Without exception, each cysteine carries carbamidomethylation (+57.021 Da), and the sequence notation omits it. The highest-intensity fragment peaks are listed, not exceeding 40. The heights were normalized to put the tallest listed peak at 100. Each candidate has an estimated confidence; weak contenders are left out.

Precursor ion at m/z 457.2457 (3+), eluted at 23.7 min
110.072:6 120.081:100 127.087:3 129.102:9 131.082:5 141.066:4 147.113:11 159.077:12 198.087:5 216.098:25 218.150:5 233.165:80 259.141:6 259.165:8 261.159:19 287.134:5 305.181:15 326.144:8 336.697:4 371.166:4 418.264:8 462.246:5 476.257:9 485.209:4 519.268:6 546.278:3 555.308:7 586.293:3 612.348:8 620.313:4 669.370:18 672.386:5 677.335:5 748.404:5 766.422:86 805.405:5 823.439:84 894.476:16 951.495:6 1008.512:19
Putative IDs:
1. FLTGGAGPGGHLSAK | 0.99
Modifications: none
Formula: C61H96N18O18
Calculated mass: 1368.7150 Da
Matched intensity: 89%
Backbone bonds with an ion: 12 of 14
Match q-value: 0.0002
Protein: Actin-related protein 3 (SMACR_02441, A0A8S8ZND9)
Location: 60-74
Species: Sordaria macrospora
Neutral mass: 1368.715 Da
Cleavage: one end was not made by the enzyme
Assigned peaks:
- Imm-H, 110.072
- Imm-F, 120.081
- y1-H2O, 129.102
- TG-CO internal, 131.082
- TG-H2O internal, 141.066
- y1, 147.113
- TG internal, 159.077
- TGG-H2O internal, 198.087
- TGG internal, 216.098
- y2, 218.150
- a2, 233.165
- b2, 261.159
- TGGA internal, 287.134
- y3, 305.181
- y4, 418.264
- PGGHL internal, 462.246
- b5, 476.257
- y13-H2O^2, 546.278
- b7-H2O, 586.293
- y6, 612.348
- y7, 669.370
- y8-H2O, 748.404
- y8, 766.422
- y9, 823.439
- y10, 894.476
- y11, 951.495
- y12, 1008.512

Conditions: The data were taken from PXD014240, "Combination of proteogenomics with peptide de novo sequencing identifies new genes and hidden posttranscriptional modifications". The biological material was derived from Sordaria macrospora. Recorded for this sample: strain: R19027 (wild type); genotype: wild type; genome: PRJNA391581; material: mycelium; time: 7 days; medium: BMM liquid medium; method: trypsin digestion, pH 8. The digesting enzyme was trypsin.